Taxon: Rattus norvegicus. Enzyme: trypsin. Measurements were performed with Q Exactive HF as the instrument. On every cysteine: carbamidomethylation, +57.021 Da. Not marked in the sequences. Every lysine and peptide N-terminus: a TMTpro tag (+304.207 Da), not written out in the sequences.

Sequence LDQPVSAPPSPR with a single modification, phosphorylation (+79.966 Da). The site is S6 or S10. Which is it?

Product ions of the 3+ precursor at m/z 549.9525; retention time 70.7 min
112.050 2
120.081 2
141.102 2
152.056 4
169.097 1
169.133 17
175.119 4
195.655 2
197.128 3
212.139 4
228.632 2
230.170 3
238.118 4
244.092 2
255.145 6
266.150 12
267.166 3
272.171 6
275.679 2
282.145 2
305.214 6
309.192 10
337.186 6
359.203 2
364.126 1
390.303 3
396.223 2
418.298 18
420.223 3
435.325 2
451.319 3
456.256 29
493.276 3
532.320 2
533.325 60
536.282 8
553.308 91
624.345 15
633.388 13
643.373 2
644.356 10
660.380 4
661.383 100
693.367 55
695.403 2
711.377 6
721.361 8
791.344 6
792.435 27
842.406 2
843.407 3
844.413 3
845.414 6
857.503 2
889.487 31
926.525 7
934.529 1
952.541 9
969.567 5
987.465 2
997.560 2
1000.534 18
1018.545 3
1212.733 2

With the modification on S6 there is a fit to y4 at 456.256, y5 at 553.308 and y6 at 624.345; with it on S10 there is not. Answer: S6 (LDQPVS[+79.9663]APPSPR).

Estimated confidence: firm
Peak identities: 141.102 internal-AP-28 | 169.097 internal-AP | 169.133 internal-PV-28 | 175.119 y1 | 197.128 internal-PV | 228.632 y4^2 | 244.092 internal-DQ | 255.145 y2-17 | 266.150 internal-APP | 272.171 y2 | 282.145 internal-PPS | 305.214 intact tag | 359.203 y3 | 364.126 internal-PVS[+79.9663] | 390.303 a1 | 418.298 b1 | 456.256 y4 | 533.325 b2 | 536.282 y5-17 | 553.308 y5 | 624.345 y6 | 633.388 a3 | 643.373 b3-18 | 644.356 b3-17 | 661.383 b3 | 693.367 y7-98 | 791.344 y7 | 792.435 y8-98 | 857.503 b5 | 889.487 y9-98 | 926.525 b6-98 | 987.465 y9 | 997.560 b7-98